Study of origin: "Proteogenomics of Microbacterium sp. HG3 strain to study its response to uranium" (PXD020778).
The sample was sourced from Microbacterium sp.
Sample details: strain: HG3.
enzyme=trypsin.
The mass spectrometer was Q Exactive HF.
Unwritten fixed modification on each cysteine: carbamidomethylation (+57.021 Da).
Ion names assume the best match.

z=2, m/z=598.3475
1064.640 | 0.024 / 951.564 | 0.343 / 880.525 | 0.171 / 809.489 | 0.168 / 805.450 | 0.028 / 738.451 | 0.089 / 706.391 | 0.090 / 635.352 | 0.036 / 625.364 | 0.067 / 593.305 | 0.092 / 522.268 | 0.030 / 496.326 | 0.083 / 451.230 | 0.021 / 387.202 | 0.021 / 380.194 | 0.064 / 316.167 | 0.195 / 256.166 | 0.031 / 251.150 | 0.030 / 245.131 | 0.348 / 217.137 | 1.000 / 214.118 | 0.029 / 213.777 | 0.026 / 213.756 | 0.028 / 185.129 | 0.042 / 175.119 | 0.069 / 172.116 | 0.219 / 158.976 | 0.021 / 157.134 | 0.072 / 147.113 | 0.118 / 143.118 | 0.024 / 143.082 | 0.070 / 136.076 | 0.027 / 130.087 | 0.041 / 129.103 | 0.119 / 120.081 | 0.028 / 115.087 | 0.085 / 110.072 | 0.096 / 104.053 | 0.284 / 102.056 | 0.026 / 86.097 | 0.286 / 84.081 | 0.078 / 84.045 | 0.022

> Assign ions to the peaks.
a2 = 217.137; b2 = 245.131; y9 = 951.564; imm(L/I) = 86.097; imm(M) = 104.053; b3 = 316.167; y8 = 880.525; y7 = 809.489; y1-H2O = 129.103; y1 = 147.113; imm(H) = 110.072; y6 = 738.451; int AA-CO = 115.087; y4 = 496.326; imm(K-NH3) = 84.081; int LA-CO = 157.134; int AA = 143.082; y5 = 625.364; int LEH = 380.194; int LA = 185.129; y1-NH3 = 130.087; int LAA = 256.166; int HI = 251.150; int AAA = 214.118; imm(E) = 102.056; y10 = 1064.640; imm(E-H2O) = 84.045; int ALEH = 451.230; b4 = 387.202

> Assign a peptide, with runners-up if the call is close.
  MLAAALEHIVK (prob. 99%)

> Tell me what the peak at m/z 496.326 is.
The m/z 496.326 peak is y4, meaning the last 4 residues (HIVK), charge 1+.

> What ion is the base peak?
Ion: a2. m/z: 217.137. Corresponds to the first 2 residues (ML), charge 1+, minus CO.